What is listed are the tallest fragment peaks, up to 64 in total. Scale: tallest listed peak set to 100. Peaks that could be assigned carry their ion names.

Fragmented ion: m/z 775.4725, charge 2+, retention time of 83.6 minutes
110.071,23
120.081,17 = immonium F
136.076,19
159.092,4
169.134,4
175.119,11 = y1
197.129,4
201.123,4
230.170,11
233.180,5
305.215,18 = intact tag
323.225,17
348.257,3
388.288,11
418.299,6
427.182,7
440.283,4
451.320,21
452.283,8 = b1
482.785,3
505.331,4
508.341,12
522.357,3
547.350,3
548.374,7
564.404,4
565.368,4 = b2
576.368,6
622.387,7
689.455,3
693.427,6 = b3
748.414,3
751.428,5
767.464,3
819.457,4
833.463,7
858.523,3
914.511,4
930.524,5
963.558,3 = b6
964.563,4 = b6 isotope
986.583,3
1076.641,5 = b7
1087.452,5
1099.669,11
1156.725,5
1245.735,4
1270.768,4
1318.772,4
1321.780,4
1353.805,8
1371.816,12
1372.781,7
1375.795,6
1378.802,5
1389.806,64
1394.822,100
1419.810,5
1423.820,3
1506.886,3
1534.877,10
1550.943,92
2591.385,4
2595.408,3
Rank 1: [TMTpro]-FLQVNGILVSR (prob. 90%)
PTMs: a TMTpro tag on the N-terminus
Formula: C65[13C]7H121N17[15N]2O18
Intensity explained: 11%
Bonds covered: 6 of 10

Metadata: Sample origin: Rattus norvegicus. The sample: material: hippocampus; time: young adult (8 weeks old at start); tmt mix: ethanol gavage and water gavage rats; fraction: 22. Digested with trypsin. Measurements were performed with Q Exactive HF as the instrument.